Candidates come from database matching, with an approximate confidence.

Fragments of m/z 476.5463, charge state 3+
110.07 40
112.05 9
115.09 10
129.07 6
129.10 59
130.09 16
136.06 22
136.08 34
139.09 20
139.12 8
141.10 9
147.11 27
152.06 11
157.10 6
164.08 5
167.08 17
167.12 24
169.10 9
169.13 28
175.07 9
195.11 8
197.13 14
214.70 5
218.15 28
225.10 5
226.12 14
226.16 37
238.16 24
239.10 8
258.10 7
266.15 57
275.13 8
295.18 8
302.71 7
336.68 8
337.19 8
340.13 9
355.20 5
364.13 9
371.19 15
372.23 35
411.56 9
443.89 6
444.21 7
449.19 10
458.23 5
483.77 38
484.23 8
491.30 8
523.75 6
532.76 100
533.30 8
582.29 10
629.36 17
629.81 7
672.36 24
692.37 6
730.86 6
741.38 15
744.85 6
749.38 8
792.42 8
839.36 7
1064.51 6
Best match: S[Phospho]PVPKS[Phospho]PVEEAK (0.99)
Modifications: phosphorylation on S1 and phosphorylation on S6
Formula: C56H96N14O25P2
Theoretical neutral mass: 1426.6146 Da
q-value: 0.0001
Source protein: Neurofilament medium polypeptide (NEFM, P07197)
Protein positions: 680-691
Precursor neutral mass: 1426.617 Da
Fragment assignments:
129.10 → y1-H2O
130.09 → y1-NH3
147.11 → y1
167.08 → b2-H3PO4
169.13 → int. PV-CO
197.13 → int. PV
218.15 → y2
226.16 → int. PK
266.15 → b3-H3PO4
336.68 → y6(2+)
364.13 → b3
371.19 → y7-H3PO4(2+)
443.89 → precursor-H3PO4(3+)
458.23 → y4-H2O
483.77 → y9-H3PO4(2+)
484.23 → y8(2+)
491.30 → b5-H3PO4
523.75 → y9-H2O(2+)
532.76 → y9(2+)
533.30 → y10-H3PO4(2+)
582.29 → y10(2+)
672.36 → y6
741.38 → y7-H3PO4
839.36 → y7
1064.51 → y9

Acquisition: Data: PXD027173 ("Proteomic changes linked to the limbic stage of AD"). The sample comes from Homo sapiens. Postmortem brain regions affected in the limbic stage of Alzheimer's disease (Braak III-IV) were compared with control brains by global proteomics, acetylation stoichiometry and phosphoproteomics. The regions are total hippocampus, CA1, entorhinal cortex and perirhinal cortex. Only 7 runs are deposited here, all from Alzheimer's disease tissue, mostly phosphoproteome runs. The sample: material: brain tissue, hippocampal formation; clinical group: Alzheimer's disease (Braak stage III-IV); extract: Fe(III)-IMAC phosphopeptide enrichment. For digestion, trypsin was used. Mass spectrometer: Q Exactive HF. Fragmentation method: HCD.